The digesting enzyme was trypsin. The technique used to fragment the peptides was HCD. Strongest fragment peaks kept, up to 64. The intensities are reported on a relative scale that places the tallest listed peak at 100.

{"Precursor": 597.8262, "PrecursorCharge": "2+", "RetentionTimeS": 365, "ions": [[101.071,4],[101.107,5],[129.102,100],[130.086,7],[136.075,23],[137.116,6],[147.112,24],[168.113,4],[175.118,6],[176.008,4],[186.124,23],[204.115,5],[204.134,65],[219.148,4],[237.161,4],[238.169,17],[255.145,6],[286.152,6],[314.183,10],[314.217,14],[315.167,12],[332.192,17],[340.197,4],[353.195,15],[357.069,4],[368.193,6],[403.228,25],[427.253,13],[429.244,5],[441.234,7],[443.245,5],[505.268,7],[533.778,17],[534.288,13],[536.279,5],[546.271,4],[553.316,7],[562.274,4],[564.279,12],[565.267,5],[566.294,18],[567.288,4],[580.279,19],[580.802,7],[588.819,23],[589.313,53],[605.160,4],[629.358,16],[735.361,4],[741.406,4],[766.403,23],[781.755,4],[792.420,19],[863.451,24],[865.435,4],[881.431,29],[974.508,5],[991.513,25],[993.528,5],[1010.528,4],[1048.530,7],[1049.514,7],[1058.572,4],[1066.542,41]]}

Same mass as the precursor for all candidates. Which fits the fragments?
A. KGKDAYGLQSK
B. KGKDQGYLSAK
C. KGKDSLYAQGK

The peptide is KGKDSLYAQGK (C).

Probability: 99%
Fragment annotation:
- y1-H2O+, 129.102
- y2+, 204.134
- precursor-NH3++, 589.313
- y10+, 1066.542
- y8+, 881.431
- b9+, 991.513
- y4+, 403.228
- y1+, 147.112
- b8+, 863.451
- Y immonium, 136.075
- b2+, 186.124
- precursor-H2O++, 588.819
- y7+, 766.403
- b7+, 792.420
- y5+, 566.294
- y10++, 533.778
- y3+, 332.192
- b6+, 629.358
- b3+, 314.217
- y3-NH3+, 315.167
- y3-H2O+, 314.183
- y9++, 505.268
- y1-NH3+, 130.086
- y10-NH3+, 1049.514
- b10+, 1048.530
- b4+, 429.244
- a1+, 101.107
- b2-H2O+, 168.113
- Q immonium, 101.071